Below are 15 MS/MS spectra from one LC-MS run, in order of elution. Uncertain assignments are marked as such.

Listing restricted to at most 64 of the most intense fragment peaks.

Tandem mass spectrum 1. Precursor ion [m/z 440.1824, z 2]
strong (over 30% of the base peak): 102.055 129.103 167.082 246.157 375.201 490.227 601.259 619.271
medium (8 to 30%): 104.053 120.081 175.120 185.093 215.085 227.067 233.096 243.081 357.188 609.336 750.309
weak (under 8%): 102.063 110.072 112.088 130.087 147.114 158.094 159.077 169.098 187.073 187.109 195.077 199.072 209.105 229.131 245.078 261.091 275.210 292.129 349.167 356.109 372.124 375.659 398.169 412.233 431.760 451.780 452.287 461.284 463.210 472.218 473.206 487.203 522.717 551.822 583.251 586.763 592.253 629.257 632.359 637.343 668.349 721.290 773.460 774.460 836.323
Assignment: EMEDEAR
P(correct): 99%
Modifications: none | Chemical formula: C33H54N10O16S | Precursor error: +7.1 ppm | Matched intensity: 57% | Order not shown by the fragments: none
Interpreted peaks: [(175.120, "y1"), (246.157, "y2"), (375.201, "y3"), (490.227, "y4"), (619.271, "y5"), (750.309, "y6"), (375.659, "y6^2"), (261.091, "b2"), (158.094, "y1-NH3"), (229.131, "y2-NH3"), (357.188, "y3-H2O"), (472.218, "y4-H2O"), (601.259, "y5-H2O"), (243.081, "b2-H2O"), (372.124, "b3-H2O"), (102.055, "a1"), (233.096, "a2"), (227.067, "internal ED-H2O"), (245.078, "internal ED"), (104.053, "immonium M"), (112.088, "immonium R-NH3")]

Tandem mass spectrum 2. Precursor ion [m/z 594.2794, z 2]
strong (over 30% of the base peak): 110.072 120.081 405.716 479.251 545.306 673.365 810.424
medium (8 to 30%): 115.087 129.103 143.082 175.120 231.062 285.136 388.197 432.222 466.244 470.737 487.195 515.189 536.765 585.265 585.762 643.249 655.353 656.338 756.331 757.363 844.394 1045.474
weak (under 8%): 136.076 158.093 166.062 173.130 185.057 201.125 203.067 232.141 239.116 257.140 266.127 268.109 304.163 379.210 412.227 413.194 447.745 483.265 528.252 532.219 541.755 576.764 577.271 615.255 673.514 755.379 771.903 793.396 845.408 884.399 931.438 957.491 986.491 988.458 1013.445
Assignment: DDFHQLQER
P(correct): 99%
Modifications: none | Chemical formula: C50H74N16O18 | Precursor error: +6.4 ppm | Matched intensity: 75% | Order not shown by the fragments: none
Interpreted peaks: [(175.120, "y1"), (304.163, "y2"), (432.222, "y3"), (545.306, "y4"), (673.365, "y5"), (810.424, "y6"), (405.716, "y6^2"), (957.491, "y7"), (479.251, "y7^2"), (536.765, "y8^2"), (231.062, "b2"), (515.189, "b4"), (643.249, "b5"), (756.331, "b6"), (884.399, "b7"), (1013.445, "b8"), (158.093, "y1-NH3"), (655.353, "y5-H2O"), (656.338, "y5-NH3"), (793.396, "y6-NH3"), (470.737, "y7-NH3^2"), (528.252, "y8-NH3^2"), (203.067, "a2"), (487.195, "a4"), (615.255, "a5"), (585.762, "prec-NH3^2"), (257.140, "internal FH-CO"), (266.127, "internal HQ"), (285.136, "internal FH"), (379.210, "internal HQL"), (413.194, "internal FHQ"), (110.072, "immonium H"), (120.081, "immonium F")]

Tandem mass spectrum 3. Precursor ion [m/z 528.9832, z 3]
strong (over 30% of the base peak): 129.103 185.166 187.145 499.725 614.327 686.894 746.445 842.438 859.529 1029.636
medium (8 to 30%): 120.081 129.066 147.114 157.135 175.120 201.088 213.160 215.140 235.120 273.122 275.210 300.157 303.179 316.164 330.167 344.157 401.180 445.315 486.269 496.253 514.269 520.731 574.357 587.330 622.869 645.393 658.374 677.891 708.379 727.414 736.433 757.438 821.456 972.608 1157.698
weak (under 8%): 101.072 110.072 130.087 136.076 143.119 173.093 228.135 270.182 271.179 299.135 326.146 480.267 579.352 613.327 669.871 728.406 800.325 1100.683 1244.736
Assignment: LVGASGAGIITAEGIKK
P(correct): 99%
Modifications: none | Chemical formula: C70H125N19O22 | Precursor error: +2.0 ppm | Matched intensity: 63% | Order not shown by the fragments: G14-I15
Interpreted peaks: [(147.114, "y1"), (275.210, "y2"), (445.315, "y4"), (574.357, "y5"), (645.393, "y6"), (746.445, "y7"), (859.529, "y8"), (972.608, "y9"), (1029.636, "y10"), (1100.683, "y11"), (1157.698, "y12"), (579.352, "y12^2"), (1244.736, "y13"), (622.869, "y13^2"), (686.894, "y15^2"), (736.433, "y16^2"), (213.160, "b2"), (270.182, "b3"), (613.327, "b8"), (129.103, "y1-H2O"), (130.087, "y1-NH3"), (677.891, "y15-H2O^2"), (727.414, "y16-H2O^2"), (185.166, "a2"), (101.072, "internal GA-CO"), (129.066, "internal GA"), (173.093, "internal TA"), (187.145, "internal IT-CO"), (201.088, "internal AE"), (215.140, "internal IT"), (228.135, "internal VGA"), (273.122, "internal GASG"), (300.157, "internal EGI")]

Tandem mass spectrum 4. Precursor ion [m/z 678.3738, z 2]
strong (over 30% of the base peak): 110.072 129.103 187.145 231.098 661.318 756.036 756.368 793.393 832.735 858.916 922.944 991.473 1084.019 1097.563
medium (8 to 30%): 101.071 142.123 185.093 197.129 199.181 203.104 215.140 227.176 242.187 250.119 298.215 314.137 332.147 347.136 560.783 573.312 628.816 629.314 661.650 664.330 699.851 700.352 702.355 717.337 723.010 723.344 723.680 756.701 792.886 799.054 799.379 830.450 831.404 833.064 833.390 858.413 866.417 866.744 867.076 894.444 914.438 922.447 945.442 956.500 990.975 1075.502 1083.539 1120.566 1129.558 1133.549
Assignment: LLALNEEAAAGGAR
P(correct): 90%
Modifications: none | Chemical formula: C57H98N18O20 | Precursor error: +9.3 ppm | Matched intensity: 8% | Order not shown by the fragments: A8-R14
Interpreted peaks: [(573.312, "y7"), (702.355, "y8"), (831.404, "y9"), (945.442, "y10"), (1129.558, "y12"), (227.176, "b2"), (298.215, "b3"), (199.181, "a2")]

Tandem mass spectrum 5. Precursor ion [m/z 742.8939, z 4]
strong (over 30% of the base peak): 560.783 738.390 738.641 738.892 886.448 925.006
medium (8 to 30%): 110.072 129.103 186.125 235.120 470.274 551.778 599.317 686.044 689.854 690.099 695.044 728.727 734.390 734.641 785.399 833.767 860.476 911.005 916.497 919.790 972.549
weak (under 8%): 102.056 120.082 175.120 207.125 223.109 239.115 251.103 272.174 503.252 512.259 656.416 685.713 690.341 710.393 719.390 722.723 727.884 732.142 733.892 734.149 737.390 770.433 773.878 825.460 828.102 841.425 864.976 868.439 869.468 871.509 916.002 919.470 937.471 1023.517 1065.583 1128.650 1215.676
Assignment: QVGGDRVEVTRLLPAGAEPHTWEPTPR
P(correct): 90%
Modifications: none | Chemical formula: C130H206N40O40 | Precursor error: +5.0 ppm | Matched intensity: 71% | Order not shown by the fragments: Q1-E8, V9-A17, P24-T25
Interpreted peaks: [(175.120, "y1"), (272.174, "y2"), (470.274, "y4"), (599.317, "y5"), (785.399, "y6"), (886.448, "y7"), (512.259, "y8^2"), (560.783, "y9^2"), (841.425, "b8"), (860.476, "b17^2"), (925.006, "b18^2"), (695.044, "b20^3"), (728.727, "b21^3"), (833.767, "b23^3"), (868.439, "y7-H2O"), (503.252, "y8-H2O^2"), (551.778, "y9-H2O^2"), (916.002, "b18-H2O^2"), (916.497, "b18-NH3^2"), (738.390, "prec-H2O^4"), (738.641, "prec-NH3^4"), (207.125, "internal PH-CO"), (235.120, "internal PH"), (239.115, "internal HT"), (102.056, "immonium E"), (110.072, "immonium H"), (738.892, "prec-NH3^4 isotope")]

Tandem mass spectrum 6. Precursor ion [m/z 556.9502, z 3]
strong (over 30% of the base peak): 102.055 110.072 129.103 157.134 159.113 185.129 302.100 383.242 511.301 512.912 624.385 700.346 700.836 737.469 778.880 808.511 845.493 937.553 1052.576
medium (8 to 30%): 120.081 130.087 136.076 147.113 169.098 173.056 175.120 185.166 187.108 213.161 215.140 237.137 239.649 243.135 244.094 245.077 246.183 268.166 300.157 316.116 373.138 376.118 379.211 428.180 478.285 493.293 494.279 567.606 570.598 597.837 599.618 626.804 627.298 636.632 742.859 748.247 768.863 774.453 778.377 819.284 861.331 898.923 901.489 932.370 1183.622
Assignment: IAGDEMDEAIIQHVK
P(correct): 99%
Modifications: none | Chemical formula: C71H117N19O25S | Precursor error: +5.9 ppm | Matched intensity: 60% | Order not shown by the fragments: G3-E5
Interpreted peaks: [(147.113, "y1"), (246.183, "y2"), (383.242, "y3"), (511.301, "y4"), (624.385, "y5"), (737.469, "y6"), (808.511, "y7"), (937.553, "y8"), (1052.576, "y9"), (1183.622, "y10"), (742.859, "y13^2"), (778.377, "y14^2"), (185.129, "b2"), (861.331, "b8"), (932.370, "b9"), (129.103, "y1-H2O"), (130.087, "y1-NH3"), (493.293, "y4-H2O"), (494.279, "y4-NH3"), (157.134, "a2"), (173.056, "internal GD"), (237.137, "internal HV"), (244.094, "internal AGD"), (245.077, "internal DE"), (302.100, "internal GDE"), (316.116, "internal DEA"), (373.138, "internal AGDE"), (376.118, "internal DEM"), (379.211, "internal IQH"), (102.055, "immonium E"), (110.072, "immonium H"), (778.880, "y14^2 isotope")]

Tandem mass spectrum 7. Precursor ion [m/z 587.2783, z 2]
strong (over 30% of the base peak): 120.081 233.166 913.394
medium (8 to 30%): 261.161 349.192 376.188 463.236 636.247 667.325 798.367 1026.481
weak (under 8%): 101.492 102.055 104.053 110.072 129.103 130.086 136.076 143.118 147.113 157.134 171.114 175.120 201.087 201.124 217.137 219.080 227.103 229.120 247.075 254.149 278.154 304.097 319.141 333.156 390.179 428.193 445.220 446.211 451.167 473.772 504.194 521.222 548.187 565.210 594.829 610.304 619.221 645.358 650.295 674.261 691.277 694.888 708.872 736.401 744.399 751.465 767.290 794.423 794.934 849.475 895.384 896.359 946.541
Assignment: FIDMGFNAMK
P(correct): 99%
Modifications: none | Chemical formula: C53H80N12O14S2 | Precursor error: +5.3 ppm | Matched intensity: 82% | Order not shown by the fragments: none
Interpreted peaks: [(147.113, "y1"), (278.154, "y2"), (349.192, "y3"), (463.236, "y4"), (610.304, "y5"), (667.325, "y6"), (798.367, "y7"), (913.394, "y8"), (1026.481, "y9"), (261.161, "b2"), (376.188, "b3"), (129.103, "y1-H2O"), (130.086, "y1-NH3"), (446.211, "y4-NH3"), (650.295, "y6-NH3"), (895.384, "y8-H2O"), (233.166, "a2"), (201.124, "internal ID-CO"), (219.080, "internal DM-CO"), (229.120, "internal ID"), (247.075, "internal DM"), (304.097, "internal DMG"), (319.141, "internal GFN"), (333.156, "internal FNA"), (390.179, "internal GFNA"), (451.167, "internal DMGF"), (104.053, "immonium M"), (120.081, "immonium F")]

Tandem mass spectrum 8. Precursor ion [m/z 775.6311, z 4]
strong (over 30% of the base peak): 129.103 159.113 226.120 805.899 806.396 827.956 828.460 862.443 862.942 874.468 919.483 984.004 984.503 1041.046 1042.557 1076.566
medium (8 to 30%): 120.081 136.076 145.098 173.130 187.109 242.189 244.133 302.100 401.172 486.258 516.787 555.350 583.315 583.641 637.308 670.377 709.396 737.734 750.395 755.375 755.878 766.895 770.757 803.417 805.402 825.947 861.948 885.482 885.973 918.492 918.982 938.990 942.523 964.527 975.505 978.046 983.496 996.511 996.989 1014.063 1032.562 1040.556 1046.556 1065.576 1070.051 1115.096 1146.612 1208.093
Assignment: SVDGEVVSSTFDEPPENHVKVAEMVLER
P(correct): 90%
Modifications: none | Chemical formula: C133H211N35O48S | Precursor error: +2.8 ppm | Matched intensity: 15% | Order not shown by the fragments: S1-V2, D3-V7, S8-T10, P15-R28
Interpreted peaks: [(825.947, "y14^2"), (874.468, "y15^2"), (583.315, "y15^3"), (938.990, "y16^2"), (996.511, "y17^2"), (1070.051, "y18^2"), (805.402, "y21^3"), (187.109, "b2"), (755.375, "b8-H2O"), (159.113, "a2"), (120.081, "immonium F")]

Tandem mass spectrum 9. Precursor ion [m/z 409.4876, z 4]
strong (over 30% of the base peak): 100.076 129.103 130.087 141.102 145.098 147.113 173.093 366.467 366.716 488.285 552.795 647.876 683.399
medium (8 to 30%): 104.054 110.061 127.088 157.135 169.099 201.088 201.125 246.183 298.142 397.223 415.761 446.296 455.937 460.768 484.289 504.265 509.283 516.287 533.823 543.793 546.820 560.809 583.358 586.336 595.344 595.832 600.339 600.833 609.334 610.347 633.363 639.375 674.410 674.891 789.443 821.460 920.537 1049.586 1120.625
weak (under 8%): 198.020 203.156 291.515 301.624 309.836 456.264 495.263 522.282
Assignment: ATPAEVVHRVESLVK
P(correct): 99%
Modifications: none | Chemical formula: C72H123N21O22 | Precursor error: +3.7 ppm | Matched intensity: 68% | Order not shown by the fragments: A1-T2, V10-E11, S12-L13
Interpreted peaks: [(147.113, "y1"), (246.183, "y2"), (446.296, "y4"), (674.410, "y6"), (415.761, "y7^2"), (484.289, "y8^2"), (533.823, "y9^2"), (583.358, "y10^2"), (647.876, "y11^2"), (683.399, "y12^2"), (455.937, "y12^3"), (488.285, "y13^3"), (366.467, "y13^4"), (173.093, "b2"), (397.223, "b11^3"), (129.103, "y1-H2O"), (130.087, "y1-NH3"), (639.375, "y11-NH3^2"), (674.891, "y12-NH3^2"), (522.282, "b10-NH3^2"), (145.098, "a2"), (141.102, "internal PA-CO"), (169.099, "internal PA"), (201.088, "internal AE"), (201.125, "internal SL"), (298.142, "internal PAE"), (366.716, "y13^4 isotope")]

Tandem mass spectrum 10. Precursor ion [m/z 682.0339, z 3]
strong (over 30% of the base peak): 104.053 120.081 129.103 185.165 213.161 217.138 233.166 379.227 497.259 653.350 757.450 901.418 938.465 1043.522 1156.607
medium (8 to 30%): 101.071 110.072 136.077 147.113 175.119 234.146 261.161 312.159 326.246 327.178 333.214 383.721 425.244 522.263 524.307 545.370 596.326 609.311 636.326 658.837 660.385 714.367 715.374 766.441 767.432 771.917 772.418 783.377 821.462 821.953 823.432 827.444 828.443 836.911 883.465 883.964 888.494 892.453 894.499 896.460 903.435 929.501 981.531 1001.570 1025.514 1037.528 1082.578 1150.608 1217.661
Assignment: FLQTSHISEIMPDVLVSK
P(correct): 99%
Modifications: none | Chemical formula: C92H150N22O28S | Precursor error: +4.3 ppm | Matched intensity: 49% | Order not shown by the fragments: F1-L2, T4-H6, S8-E9, P12-D13, V14-L15
Interpreted peaks: [(147.113, "y1"), (234.146, "y2"), (333.214, "y3"), (545.370, "y5"), (757.450, "y7"), (379.227, "y7^2"), (888.494, "y8"), (1001.570, "y9"), (1217.661, "y11"), (828.443, "y15^2"), (261.161, "b2"), (714.367, "b6"), (827.444, "b7"), (1043.522, "b9"), (522.263, "b9^2"), (1156.607, "b10"), (129.103, "y1-H2O"), (883.465, "y16-H2O^2"), (883.964, "y16-NH3^2"), (896.460, "b8-H2O"), (1025.514, "b9-H2O"), (233.166, "a2"), (312.159, "internal PDV"), (425.244, "internal PDVL"), (524.307, "internal PDVLV"), (101.071, "immonium Q"), (104.053, "immonium M"), (110.072, "immonium H"), (120.081, "immonium F")]
Further peaks fit a co-eluting peptide: IVLVDDVIYTGR [z=2] - y1 175.119, b2 213.161, b3 326.246, y7 823.432, y8 938.465, y9 1037.528

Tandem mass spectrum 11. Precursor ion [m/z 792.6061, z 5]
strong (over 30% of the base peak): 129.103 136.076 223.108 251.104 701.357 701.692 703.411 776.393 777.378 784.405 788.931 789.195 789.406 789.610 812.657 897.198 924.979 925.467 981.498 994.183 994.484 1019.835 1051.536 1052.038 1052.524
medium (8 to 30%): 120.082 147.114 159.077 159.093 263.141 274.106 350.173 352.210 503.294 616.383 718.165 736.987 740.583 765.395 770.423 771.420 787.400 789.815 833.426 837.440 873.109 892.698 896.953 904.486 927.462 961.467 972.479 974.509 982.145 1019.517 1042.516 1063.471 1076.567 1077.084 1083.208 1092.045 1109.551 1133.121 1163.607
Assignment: YVIHTVGPIWSGGNRGEDELLHNAYYNSLSLAREK
P(correct): 60%
Interpreted peaks: [(147.114, "y1"), (503.294, "y4"), (616.383, "y5"), (703.411, "y6"), (352.210, "y6^2"), (833.426, "y14^2"), (263.141, "b2"), (770.423, "b7"), (765.395, "b21^3"), (129.103, "y1-H2O"), (1163.607, "y10-NH3"), (961.467, "b18-NH3^2"), (789.195, "prec-NH3^5"), (136.076, "immonium Y"), (159.093, "immonium W")]

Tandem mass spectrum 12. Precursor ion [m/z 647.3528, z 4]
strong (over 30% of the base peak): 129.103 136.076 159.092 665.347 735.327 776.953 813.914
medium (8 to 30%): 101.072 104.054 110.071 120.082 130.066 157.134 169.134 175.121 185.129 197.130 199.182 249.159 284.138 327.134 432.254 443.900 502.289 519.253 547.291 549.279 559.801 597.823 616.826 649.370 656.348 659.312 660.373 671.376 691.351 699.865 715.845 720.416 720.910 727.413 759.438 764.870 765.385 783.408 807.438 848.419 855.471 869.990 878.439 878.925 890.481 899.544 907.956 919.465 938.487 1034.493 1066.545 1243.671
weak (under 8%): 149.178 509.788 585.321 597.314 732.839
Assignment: VPLKYQGLKPWEIWLSESQER
P(correct): 90%
Modifications: none | Chemical formula: C121H184N30O33 | Precursor error: +6.9 ppm | Matched intensity: 37% | Order not shown by the fragments: V1-P2, L3-L8, K9-E12, S16-E17, S18-E20
Interpreted peaks: [(175.121, "y1"), (519.253, "y4"), (735.327, "y6"), (848.419, "y7"), (1034.493, "y8"), (197.130, "b2"), (899.544, "b8"), (720.416, "b12^2"), (776.953, "b13^2"), (869.990, "b14^2"), (1066.545, "y17-NH3^2"), (169.134, "a2"), (101.072, "immonium Q"), (136.076, "immonium Y"), (159.092, "immonium W")]

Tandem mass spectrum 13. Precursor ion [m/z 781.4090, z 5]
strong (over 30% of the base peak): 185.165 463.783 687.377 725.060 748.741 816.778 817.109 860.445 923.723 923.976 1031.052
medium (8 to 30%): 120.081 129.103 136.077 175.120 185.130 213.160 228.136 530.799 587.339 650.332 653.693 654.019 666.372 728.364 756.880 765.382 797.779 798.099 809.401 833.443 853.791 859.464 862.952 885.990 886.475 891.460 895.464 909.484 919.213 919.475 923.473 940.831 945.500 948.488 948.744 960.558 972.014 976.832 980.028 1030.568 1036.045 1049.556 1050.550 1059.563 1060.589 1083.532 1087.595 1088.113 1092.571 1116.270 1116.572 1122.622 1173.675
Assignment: IVNETQFHNPFQGFALTSTPSEIRFDPLTGQRVR
P(correct): 90%
Modifications: none | Chemical formula: C175H268N50O52 | Precursor error: +5.7 ppm | Matched intensity: 45% | Order not shown by the fragments: I1-V2, N3-T5, Q6-N9, P10-F11, S18-T19, P20-D26, P27-V33
Interpreted peaks: [(175.120, "y1"), (463.783, "y8^2"), (885.990, "y15^2"), (980.028, "y17^2"), (653.693, "y17^3"), (1030.568, "y18^2"), (687.377, "y18^3"), (725.060, "y19^3"), (1122.622, "y20^2"), (748.741, "y20^3"), (797.779, "y21^3"), (816.778, "y22^3"), (859.464, "y23^3"), (940.831, "y25^3"), (1116.270, "y29^3"), (213.160, "b2"), (1083.532, "b9"), (728.364, "b12^2"), (756.880, "b13^2"), (185.165, "a2"), (120.081, "immonium F"), (817.109, "y22^3 isotope")]

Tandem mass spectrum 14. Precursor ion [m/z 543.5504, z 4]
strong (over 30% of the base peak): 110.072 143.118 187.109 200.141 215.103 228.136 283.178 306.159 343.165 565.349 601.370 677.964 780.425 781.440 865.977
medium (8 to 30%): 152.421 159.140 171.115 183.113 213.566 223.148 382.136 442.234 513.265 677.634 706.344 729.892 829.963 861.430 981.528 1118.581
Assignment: NLDVAVTNIIHEMGVPAHIK
P(correct): 90%
Modifications: none | Chemical formula: C96H159N27O28S | Precursor error: +7.2 ppm | Matched intensity: 72% | Order not shown by the fragments: N1-L2, N8-I10, E12-V15, P16-K20
Interpreted peaks: [(565.349, "y5"), (283.178, "y5^2"), (981.528, "y9"), (1118.581, "y10"), (729.892, "y13^2"), (780.425, "y14^2"), (829.963, "y15^2"), (228.136, "b2"), (343.165, "b3"), (442.234, "b4"), (513.265, "b5"), (200.141, "a2"), (143.118, "internal VA-CO"), (171.115, "internal VA"), (187.109, "internal DV-CO"), (215.103, "internal DV"), (306.159, "internal PAH"), (110.072, "immonium H")]

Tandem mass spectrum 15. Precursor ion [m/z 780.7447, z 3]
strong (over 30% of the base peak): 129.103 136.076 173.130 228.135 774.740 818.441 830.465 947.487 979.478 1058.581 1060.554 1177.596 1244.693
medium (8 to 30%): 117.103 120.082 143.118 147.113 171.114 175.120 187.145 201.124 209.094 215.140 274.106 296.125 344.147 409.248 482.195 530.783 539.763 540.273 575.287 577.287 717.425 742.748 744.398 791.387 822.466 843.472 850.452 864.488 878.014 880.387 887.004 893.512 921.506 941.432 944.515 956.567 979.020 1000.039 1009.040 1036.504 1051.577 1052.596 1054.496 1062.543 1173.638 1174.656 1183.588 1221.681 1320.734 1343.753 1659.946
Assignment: QPSADNGDIVVALLEDEATVKR
P(correct): 90%
Modifications: none | Chemical formula: C99H166N28O37 | Precursor error: +6.6 ppm | Matched intensity: 27% | Order not shown by the fragments: Q1-A4, G7-V10, D16-K21
Interpreted peaks: [(175.120, "y1"), (818.441, "y7"), (947.487, "y8"), (1060.554, "y9"), (530.783, "y9^2"), (1173.638, "y10"), (1244.693, "y11"), (1343.753, "y12"), (864.488, "y16^2"), (921.506, "y17^2"), (979.020, "y18^2"), (209.094, "b2-NH3"), (296.125, "b3-NH3"), (482.195, "b5-NH3"), (880.387, "b9-H2O"), (774.740, "prec-H2O^3"), (274.106, "internal SAD")]
Further peaks fit a co-eluting peptide: IGLFSKDMGIDLGTANSLVYVK [z=3] - y1 147.113, b2 171.114, y3 409.248, y8 893.512, y10 1051.577, b11 1177.596

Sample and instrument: The sample derives from Desulfofundulus sp. TPOSR. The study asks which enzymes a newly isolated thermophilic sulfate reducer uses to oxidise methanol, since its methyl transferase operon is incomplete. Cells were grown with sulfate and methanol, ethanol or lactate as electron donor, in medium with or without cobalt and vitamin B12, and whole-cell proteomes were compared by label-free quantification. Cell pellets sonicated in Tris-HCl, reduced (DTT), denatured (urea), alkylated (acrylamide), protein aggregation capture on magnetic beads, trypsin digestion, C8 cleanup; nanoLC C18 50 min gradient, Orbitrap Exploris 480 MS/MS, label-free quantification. Sample details: strain: TPOSR (DSM 110707); genome: GCF_011393055.1; material: cells; treatment: lactate (20 mM) as electron donor; time: mid-exponential phase. Protein digestion was performed with trypsin. Fragment spectra were generated by HCD and measured on Orbitrap Exploris 480.